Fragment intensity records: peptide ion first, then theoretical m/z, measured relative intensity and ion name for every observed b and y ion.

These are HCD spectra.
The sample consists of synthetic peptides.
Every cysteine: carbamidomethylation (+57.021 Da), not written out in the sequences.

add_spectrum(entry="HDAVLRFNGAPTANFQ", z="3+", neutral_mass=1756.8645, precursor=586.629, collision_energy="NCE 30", ms2=[(147.076, 100.0, "y1"), (212.103, 1.7, "b4^2"), (253.093, 26.1, "b2"), (294.145, 36.6, "y2"), (324.130, 6.2, "b3"), (423.199, 8.8, "b4"), (477.251, 3.3, "b8^2"), (505.762, 9.8, "b9^2"), (541.281, 69.7, "b10^2"), (589.807, 7.9, "b11^2"), (640.331, 48.5, "b12^2"), (675.849, 39.5, "b13^2"), (732.871, 81.4, "b14^2"), (806.405, 13.1, "b15^2"), (953.495, 3.9, "b8"), (1010.517, 3.0, "b9"), (1081.554, 31.8, "b10")])

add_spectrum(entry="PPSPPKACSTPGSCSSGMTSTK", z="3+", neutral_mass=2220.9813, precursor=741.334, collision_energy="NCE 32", ms2=[(147.113, 9.8, "y1"), (248.160, 15.1, "y2"), (282.145, 20.6, "b3"), (335.193, 14.8, "y3"), (436.240, 12.5, "y4"), (600.255, 68.7, "y12^2"), (604.345, 9.7, "b6"), (624.302, 22.3, "y6"), (675.382, 13.7, "b7"), (711.334, 14.0, "y7"), (798.366, 21.5, "y8"), (922.445, 18.1, "b9"), (958.397, 24.7, "y9"), (970.929, 35.0, "y19^2"), (1023.493, 29.2, "b10"), (1045.429, 15.0, "y10"), (1062.972, 14.1, "y21^2"), (1102.450, 31.9, "y11"), (1199.503, 100.0, "y12")])

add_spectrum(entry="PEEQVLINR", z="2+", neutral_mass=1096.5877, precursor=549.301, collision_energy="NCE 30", ms2=[(175.119, 7.5, "y1"), (227.103, 51.6, "b2"), (289.162, 15.7, "y2"), (356.145, 26.5, "b3"), (402.246, 20.6, "y3"), (484.204, 19.8, "b4"), (515.330, 51.1, "y4"), (583.272, 11.3, "b5"), (614.398, 37.0, "y5"), (696.356, 5.9, "b6"), (742.457, 38.7, "y6"), (809.440, 1.7, "b7"), (871.500, 100.0, "y7"), (1000.542, 59.5, "y8")])

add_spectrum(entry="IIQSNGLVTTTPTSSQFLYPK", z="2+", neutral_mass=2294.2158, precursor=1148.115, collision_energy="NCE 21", ms2=[(227.175, 4.7, "b2"), (244.166, 61.1, "y2"), (355.234, 11.2, "b3"), (407.229, 26.0, "y3"), (442.266, 7.8, "b4"), (520.313, 7.0, "y4"), (556.309, 8.4, "b5"), (613.330, 13.4, "b6"), (667.381, 8.1, "y5"), (726.414, 29.6, "b7"), (825.483, 48.5, "b8"), (926.531, 11.2, "b9"), (971.002, 10.5, "y18^2"), (1035.031, 17.3, "y19^2"), (1128.626, 12.0, "b11"), (1167.604, 100.0, "y10"), (1268.652, 36.9, "y11"), (1369.700, 29.2, "y12"), (1470.747, 87.8, "y13"), (1569.816, 35.8, "y14")])

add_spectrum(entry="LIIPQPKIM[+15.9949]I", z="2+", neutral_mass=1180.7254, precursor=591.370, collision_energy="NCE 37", ms2=[(132.102, 7.8, "y1"), (227.175, 81.1, "b2"), (279.137, 7.8, "y2"), (392.221, 9.9, "y3"), (421.744, 14.6, "y7^2"), (520.316, 5.1, "y4"), (617.369, 100.0, "y5"), (745.428, 3.0, "y6"), (842.480, 28.5, "y7"), (955.565, 2.5, "y8")])

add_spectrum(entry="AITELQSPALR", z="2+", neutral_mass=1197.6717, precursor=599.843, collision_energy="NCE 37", ms2=[(175.119, 28.5, "y1"), (185.128, 48.6, "b2"), (286.176, 16.2, "b3"), (288.203, 4.4, "y2"), (359.240, 2.5, "y3"), (392.737, 0.9, "y7^2"), (415.219, 13.0, "b4"), (456.293, 45.8, "y4"), (528.303, 0.9, "b5"), (543.325, 89.5, "y5"), (671.383, 100.0, "y6"), (784.468, 95.5, "y7"), (840.446, 0.6, "b8"), (913.510, 44.8, "y8"), (1014.558, 99.4, "y9")])

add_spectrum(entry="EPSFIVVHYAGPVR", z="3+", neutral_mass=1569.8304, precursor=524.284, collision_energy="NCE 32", ms2=[(175.119, 11.6, "y1"), (227.103, 0.9, "b2"), (371.240, 4.8, "y3"), (400.214, 100.0, "y7^2"), (428.262, 26.7, "y4"), (449.748, 41.9, "y8^2"), (499.299, 94.9, "y5"), (555.825, 61.2, "y10^2"), (629.359, 11.4, "y11^2"), (662.362, 81.6, "y6"), (672.875, 24.4, "y12^2"), (799.421, 58.1, "y7"), (898.489, 32.2, "y8"), (997.558, 15.1, "y9"), (1110.642, 1.1, "y10")])

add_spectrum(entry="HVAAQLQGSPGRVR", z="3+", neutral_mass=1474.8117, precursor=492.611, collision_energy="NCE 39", ms2=[(175.119, 35.6, "y1"), (237.135, 42.3, "b2"), (274.187, 3.4, "y2"), (292.685, 7.7, "y5^2"), (308.172, 9.3, "b3"), (379.209, 7.7, "b4"), (485.283, 5.9, "y9^2"), (507.267, 13.4, "b5"), (549.312, 9.4, "y10^2"), (584.363, 10.4, "y5"), (584.831, 27.4, "y11^2"), (620.349, 100.0, "y12^2"), (620.352, 100.0, "b6"), (669.884, 50.9, "y13^2"), (728.416, 14.4, "y7"), (856.475, 8.4, "y8")])

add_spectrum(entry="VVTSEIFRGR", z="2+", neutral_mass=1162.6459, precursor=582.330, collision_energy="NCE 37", ms2=[(175.119, 47.3, "y1"), (199.144, 100.0, "b2"), (232.140, 29.0, "y2"), (300.192, 16.0, "b3"), (324.701, 37.5, "y5^2"), (388.242, 3.4, "y3"), (389.222, 7.9, "y6^2"), (432.738, 20.6, "y7^2"), (483.262, 90.8, "y8^2"), (516.266, 5.3, "b5"), (532.796, 71.1, "y9^2"), (535.310, 15.1, "y4"), (648.394, 17.0, "y5"), (777.437, 8.9, "y6"), (864.469, 30.0, "y7"), (932.520, 7.1, "b8"), (965.516, 71.9, "y8"), (989.541, 8.0, "b9"), (1064.585, 9.4, "y9")])

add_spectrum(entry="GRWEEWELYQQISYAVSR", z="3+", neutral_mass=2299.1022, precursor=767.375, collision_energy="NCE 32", ms2=[(175.119, 7.9, "y1"), (214.130, 2.8, "b2"), (262.151, 11.4, "y2"), (361.219, 8.5, "y3"), (432.257, 18.8, "y4"), (487.212, 5.7, "b7^2"), (529.252, 6.1, "b4"), (543.754, 8.0, "b8^2"), (595.320, 25.7, "y5"), (625.285, 4.1, "b9^2"), (658.294, 15.6, "b5"), (682.352, 100.0, "y6"), (689.315, 3.0, "b10^2"), (753.344, 6.8, "b11^2"), (795.436, 53.1, "y7"), (809.886, 1.2, "b12^2"), (844.374, 14.7, "b6"), (923.495, 45.4, "y8"), (973.416, 61.8, "b7"), (1051.553, 25.1, "y9"), (1063.503, 1.5, "b17^2"), (1086.500, 52.5, "b8"), (1214.616, 13.5, "y10"), (1249.564, 24.8, "b9"), (1327.700, 2.0, "y11"), (1377.622, 10.2, "b10"), (1505.681, 6.5, "b11")])

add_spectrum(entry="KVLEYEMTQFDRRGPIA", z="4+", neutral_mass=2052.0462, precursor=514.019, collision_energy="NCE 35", ms2=[(203.139, 10.1, "y2"), (228.171, 7.2, "b2"), (300.192, 9.1, "y3"), (311.175, 2.9, "y8^3"), (335.211, 27.1, "y6^2"), (341.255, 9.2, "b3"), (357.213, 4.0, "y4"), (466.259, 7.6, "y8^2"), (470.297, 21.3, "b4"), (513.314, 56.7, "y5"), (530.288, 20.8, "y9^2"), (580.812, 66.5, "y10^2"), (633.361, 20.5, "b5"), (646.332, 100.0, "y11^2"), (669.415, 7.4, "y6"), (710.854, 28.9, "y12^2"), (762.403, 15.7, "b6"), (792.385, 5.2, "y13^2")])

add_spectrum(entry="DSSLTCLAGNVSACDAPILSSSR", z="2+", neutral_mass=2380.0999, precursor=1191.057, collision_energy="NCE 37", ms2=[(175.119, 28.1, "y1"), (262.151, 9.2, "y2"), (290.098, 8.2, "b3"), (349.183, 15.0, "y3"), (403.182, 5.2, "b4"), (436.215, 34.2, "y4"), (504.230, 10.3, "b5"), (549.299, 24.6, "y5"), (759.436, 55.1, "y7"), (830.473, 100.0, "y8"), (945.500, 10.4, "y9"), (1105.531, 27.7, "y10"), (1176.568, 20.5, "y11"), (1263.600, 70.6, "y12"), (1276.584, 4.9, "b13"), (1362.668, 20.8, "y13"), (1476.711, 11.8, "y14"), (1533.733, 40.8, "y15"), (1604.770, 28.4, "y16"), (1717.854, 7.3, "y17"), (1877.884, 4.7, "y18")])

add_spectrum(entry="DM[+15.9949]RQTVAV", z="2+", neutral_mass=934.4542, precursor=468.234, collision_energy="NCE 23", ms2=[(118.086, 24.4, "y1"), (189.123, 75.0, "y2"), (263.070, 1.4, "b2"), (274.118, 0.5, "b4^2"), (288.192, 2.6, "y3"), (324.642, 15.6, "b5^2"), (374.176, 24.3, "b6^2"), (389.239, 0.8, "y4"), (409.695, 34.6, "b7^2"), (419.171, 1.7, "b3"), (547.229, 4.6, "b4"), (648.277, 24.7, "b5"), (673.399, 3.8, "y6"), (747.345, 100.0, "b6"), (818.383, 46.5, "b7")])

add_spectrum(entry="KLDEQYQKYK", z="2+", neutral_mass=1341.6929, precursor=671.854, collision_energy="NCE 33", ms2=[(147.113, 31.2, "y1"), (242.186, 9.7, "b2"), (310.176, 66.4, "y2"), (357.213, 16.8, "b3"), (438.271, 35.8, "y3"), (551.264, 14.0, "y8^2"), (566.330, 14.9, "y4"), (598.801, 10.7, "b9^2"), (607.806, 19.3, "y9^2"), (614.314, 10.0, "b5"), (729.393, 23.3, "y5"), (777.378, 23.4, "b6"), (857.452, 14.6, "y6"), (905.436, 33.7, "b7"), (986.494, 32.3, "y7"), (1033.531, 36.9, "b8"), (1101.521, 100.0, "y8"), (1196.595, 13.4, "b9"), (1214.605, 60.9, "y9")])